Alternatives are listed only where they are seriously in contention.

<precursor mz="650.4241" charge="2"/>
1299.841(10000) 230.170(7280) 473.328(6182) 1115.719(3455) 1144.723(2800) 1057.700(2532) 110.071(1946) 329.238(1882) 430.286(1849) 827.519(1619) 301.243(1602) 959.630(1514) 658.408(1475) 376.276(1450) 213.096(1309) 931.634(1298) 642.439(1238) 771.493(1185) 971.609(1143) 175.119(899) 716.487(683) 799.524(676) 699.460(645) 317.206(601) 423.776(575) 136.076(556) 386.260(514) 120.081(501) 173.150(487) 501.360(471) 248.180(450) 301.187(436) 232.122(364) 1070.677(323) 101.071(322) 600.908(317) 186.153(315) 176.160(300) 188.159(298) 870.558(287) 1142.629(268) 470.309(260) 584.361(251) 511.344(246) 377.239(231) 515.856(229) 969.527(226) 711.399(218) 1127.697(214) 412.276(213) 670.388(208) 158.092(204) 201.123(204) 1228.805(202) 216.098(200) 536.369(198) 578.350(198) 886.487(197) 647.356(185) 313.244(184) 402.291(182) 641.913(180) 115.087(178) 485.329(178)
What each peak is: 376.276 = y1 +K(+229.16) | 473.328 = y2 +P | 658.408 = y4 +GQ | 771.493 = y5 +L | 870.558 = y6 +V | 971.609 = y7 +T | 329.238 = b1 +(+229.16)-V | 430.286 = b2 +T | 642.439 = b4 +VL | 699.460 = b5 +G | 827.519 = b6 +Q | 584.361 = y3-NH3 | 412.276 = b2-H2O | 511.344 = b3-H2O | 301.243 = a1 | 402.291 = a2 | 501.360 = a3 | 799.524 = a6 | 641.913 = p-NH3²⁺ | 1299.841 = p | 101.071 = imm. Q | 230.170 = intact tag
First choice: (+229.16)-VTVLGQPK(+229.16), 99%
Formula: C54[13C]8H108N12[15N]2O15; Cleavages seen: 7 of 7; Neutral mass: 1298.834 Da

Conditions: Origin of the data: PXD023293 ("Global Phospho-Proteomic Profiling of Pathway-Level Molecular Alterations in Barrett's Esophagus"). The specimen is from Homo sapiens. Recorded for this sample: material: esophageal biopsy; multiplexed: Barrett's esophagus, paired adjacent normal and non-Barrett's control biopsies. Enzymatic digestion was performed using trypsin. Tandem mass spectra were obtained on Q Exactive HF-X. Fragment peaks have been charge-reduced to 1+ wherever their charge could be determined.